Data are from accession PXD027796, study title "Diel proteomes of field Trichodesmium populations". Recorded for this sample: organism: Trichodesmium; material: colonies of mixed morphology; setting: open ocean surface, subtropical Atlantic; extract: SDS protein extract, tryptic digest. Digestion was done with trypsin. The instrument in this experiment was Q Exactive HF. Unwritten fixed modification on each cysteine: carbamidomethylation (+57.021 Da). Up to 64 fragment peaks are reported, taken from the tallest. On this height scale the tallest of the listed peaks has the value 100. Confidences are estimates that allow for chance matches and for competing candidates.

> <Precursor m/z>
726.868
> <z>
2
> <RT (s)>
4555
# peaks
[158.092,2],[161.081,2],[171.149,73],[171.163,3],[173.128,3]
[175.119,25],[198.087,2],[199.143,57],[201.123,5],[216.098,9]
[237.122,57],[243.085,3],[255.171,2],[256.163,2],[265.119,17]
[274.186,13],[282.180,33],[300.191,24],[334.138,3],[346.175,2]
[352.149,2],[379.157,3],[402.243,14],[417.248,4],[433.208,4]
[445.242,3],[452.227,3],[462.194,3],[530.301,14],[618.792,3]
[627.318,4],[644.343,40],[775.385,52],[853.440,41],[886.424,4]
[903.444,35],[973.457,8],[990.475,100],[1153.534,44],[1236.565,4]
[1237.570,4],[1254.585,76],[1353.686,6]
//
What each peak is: y1 +R at 175.12, y2 +V at 274.19, y3 +Q at 402.24, y4 +Q at 530.30, y5 +N at 644.34, y6 +M at 775.39, y7 +Q at 903.44, y7(2+) at 452.23, y8 +S at 990.48, y9 +Y at 1153.53, y10 +T at 1254.59, b2 +VV at 199.14, b3 +T at 300.19, y1-NH3 at 158.09, y5-NH3 at 627.32, y7-NH3 at 886.42, y8-NH3 at 973.46, y10-H2O at 1236.57, y10-NH3 at 1237.57, y10-H2O(2+) at 618.79, b3-H2O at 282.18, b4-H2O at 445.24, a2 at 171.15, int. VT-CO at 173.13, int. SQ-H2O at 198.09, int. VT at 201.12, int. SQ at 216.10, int. TY-CO at 237.12, int. TY at 265.12, int. TYS-H2O at 334.14, int. TYS at 352.15, int. YSQ at 379.16
Putative peptide: VVTYSQMNQQVR 99%
Elemental formula: C61H101N19O20S | Backbone bonds with an ion: 10 of 11 | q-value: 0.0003 | Precursor neutral mass: 1451.721 Da